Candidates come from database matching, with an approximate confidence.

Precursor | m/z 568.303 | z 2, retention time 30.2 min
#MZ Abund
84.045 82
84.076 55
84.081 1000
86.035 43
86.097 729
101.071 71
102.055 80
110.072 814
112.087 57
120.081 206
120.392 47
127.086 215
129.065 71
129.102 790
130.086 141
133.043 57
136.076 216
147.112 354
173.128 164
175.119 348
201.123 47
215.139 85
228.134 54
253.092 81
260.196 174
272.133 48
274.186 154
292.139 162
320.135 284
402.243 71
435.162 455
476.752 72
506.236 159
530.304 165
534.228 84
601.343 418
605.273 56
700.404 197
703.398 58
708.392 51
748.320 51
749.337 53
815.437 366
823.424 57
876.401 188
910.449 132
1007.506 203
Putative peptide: KPSDYGVEIK
Match confidence: near certain, 99%
PTMs: none
Intensity explained: 44%
Bonds covered: 6 of 9
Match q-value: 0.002
Protein: Electron transfer flavoprotein subunit beta (DPMN_075817, A0A9D3YIV6)
Position in protein: 210-219
Precursor neutral mass: 1134.591 Da
Stretches of unproven order: Y5-E8
Labelled peaks: 84.081 = imm(K-NH3), 129.102 = y1-H2O, 86.097 = imm(L/I), 147.112 = y1, 136.076 = imm(Y), 1007.506 = y9, 876.401 = b8, 260.196 = y2, 130.086 = y1-NH3, 910.449 = y8, 84.045 = imm(E-H2O), 102.055 = imm(E), 823.424 = y7, 708.392 = y6

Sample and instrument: The sample comes from Dreissena polymorpha. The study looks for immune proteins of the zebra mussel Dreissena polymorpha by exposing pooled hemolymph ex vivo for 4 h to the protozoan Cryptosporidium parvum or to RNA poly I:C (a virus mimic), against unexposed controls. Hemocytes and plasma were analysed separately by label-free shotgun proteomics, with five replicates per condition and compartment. Proteins were digested with trypsin. MS used: Q Exactive HF.